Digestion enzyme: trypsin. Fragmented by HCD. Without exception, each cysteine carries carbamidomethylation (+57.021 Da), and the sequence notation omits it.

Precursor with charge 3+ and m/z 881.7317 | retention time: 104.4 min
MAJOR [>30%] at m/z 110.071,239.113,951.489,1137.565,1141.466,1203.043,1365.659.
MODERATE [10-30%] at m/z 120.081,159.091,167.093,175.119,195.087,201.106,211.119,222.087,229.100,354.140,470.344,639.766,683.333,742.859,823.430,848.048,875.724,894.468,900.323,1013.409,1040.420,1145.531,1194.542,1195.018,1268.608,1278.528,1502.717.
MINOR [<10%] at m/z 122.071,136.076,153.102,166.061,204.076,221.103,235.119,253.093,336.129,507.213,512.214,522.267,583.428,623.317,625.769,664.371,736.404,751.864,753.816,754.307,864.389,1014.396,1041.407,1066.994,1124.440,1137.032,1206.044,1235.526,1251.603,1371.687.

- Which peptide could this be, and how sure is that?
  THDGTCNNLQHPMWGASLTAFER
How sure: high, 99%
Alternative assignments: n/a

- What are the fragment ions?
  y1 = 175.119, y4 = 522.267, y5 = 623.317, y6 = 736.404, y7 = 823.430, y8 = 894.468, y9 = 951.489, y10 = 1137.565, y11 = 1268.608, y12 = 1365.659, y12^2+ = 683.333, y13 = 1502.717, y13^2+ = 751.864, y20^2+ = 1145.531, y21^2+ = 1203.043, y22^3+ = 848.048, b2 = 239.113, b3 = 354.140, b5 = 512.214, b8 = 900.323, b9 = 1013.409, b9^2+ = 507.213, b10 = 1141.466, b11 = 1278.528, b11^2+ = 639.766, b13^2+ = 753.816, y13-H2O^2+ = 742.859, b2-H2O = 221.103, b3-H2O = 336.129, b10-NH3 = 1124.440, a2 = 211.119, parent-H2O^3+ = 875.724, internal-PM-CO = 201.106, internal-PM = 229.100, internal-HP = 235.119, internal-HD = 253.093, H immonium = 110.071, F immonium = 120.081, W immonium = 159.091